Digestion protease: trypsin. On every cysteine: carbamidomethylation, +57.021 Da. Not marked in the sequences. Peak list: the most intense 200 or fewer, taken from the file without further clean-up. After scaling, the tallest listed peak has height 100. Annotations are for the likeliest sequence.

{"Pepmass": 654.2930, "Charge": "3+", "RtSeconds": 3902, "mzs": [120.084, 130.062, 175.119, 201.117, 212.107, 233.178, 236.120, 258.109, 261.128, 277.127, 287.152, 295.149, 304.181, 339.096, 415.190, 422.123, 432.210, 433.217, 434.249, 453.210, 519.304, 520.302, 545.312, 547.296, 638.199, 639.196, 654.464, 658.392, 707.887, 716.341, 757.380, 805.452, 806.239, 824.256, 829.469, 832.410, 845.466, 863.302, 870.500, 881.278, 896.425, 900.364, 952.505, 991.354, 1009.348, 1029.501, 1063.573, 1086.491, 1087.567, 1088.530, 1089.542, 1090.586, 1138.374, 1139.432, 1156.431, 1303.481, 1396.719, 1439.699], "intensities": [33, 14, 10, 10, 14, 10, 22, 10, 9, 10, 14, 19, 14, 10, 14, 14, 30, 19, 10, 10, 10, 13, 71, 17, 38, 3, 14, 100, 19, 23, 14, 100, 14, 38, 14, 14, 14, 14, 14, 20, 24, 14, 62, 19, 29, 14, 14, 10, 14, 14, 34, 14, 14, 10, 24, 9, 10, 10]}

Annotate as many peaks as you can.
175.119 y1 +R | 432.210 y3 +QE | 545.312 y4 +I | 658.392 y5 +L | 805.452 y6 +F | 952.505 y7 +F | 422.123 b3 +TCC | 638.199 b5 +TD | 824.256 b6 +W | 881.278 b7 +G | 1009.348 b8 +Q | 1156.431 b9 +F | 1303.481 b10 +F | 415.190 y3-NH3 | 1063.573 y8-NH3 | 806.239 b6-H2O | 863.302 b7-H2O | 991.354 b8-H2O | 1138.374 b9-H2O | 1139.432 b9-NH3 | 258.109 internal-QE | 295.149 internal-FF | 639.196 b5 isotope

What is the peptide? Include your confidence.
TCCTDWGQFFLIQER (99%)

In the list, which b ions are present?
b3, b5, b6, b7, b8, b9 and b10.